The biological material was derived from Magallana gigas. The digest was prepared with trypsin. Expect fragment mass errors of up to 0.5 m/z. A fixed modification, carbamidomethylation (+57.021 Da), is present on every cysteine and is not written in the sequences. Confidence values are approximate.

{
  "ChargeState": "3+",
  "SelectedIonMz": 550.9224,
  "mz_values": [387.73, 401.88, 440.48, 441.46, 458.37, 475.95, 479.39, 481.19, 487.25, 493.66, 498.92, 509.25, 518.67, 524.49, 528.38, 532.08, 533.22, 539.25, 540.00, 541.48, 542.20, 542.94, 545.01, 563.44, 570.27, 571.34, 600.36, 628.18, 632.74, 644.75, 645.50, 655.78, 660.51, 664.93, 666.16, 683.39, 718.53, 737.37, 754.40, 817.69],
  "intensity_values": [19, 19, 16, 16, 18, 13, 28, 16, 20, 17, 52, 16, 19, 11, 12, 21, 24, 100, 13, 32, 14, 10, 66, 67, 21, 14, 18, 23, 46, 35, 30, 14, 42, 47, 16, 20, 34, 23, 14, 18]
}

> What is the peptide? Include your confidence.
  QSFYENQALEHER (99%)

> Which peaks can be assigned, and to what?
- y9 2+, 563.44
- precursor-H2O 3+, 545.01
- y8 2+, 498.92
- y10 2+, 644.75
- y11 2+, 718.53
- b9 2+, 541.48
- y4, 570.27
- y5, 683.39
- b4-NH3, 509.25
- y6, 754.40

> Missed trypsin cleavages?
There are none.

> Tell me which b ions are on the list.
b9.

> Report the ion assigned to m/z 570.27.
m/z 570.27 = y4; the last 4 residues (EHER), charge 1+.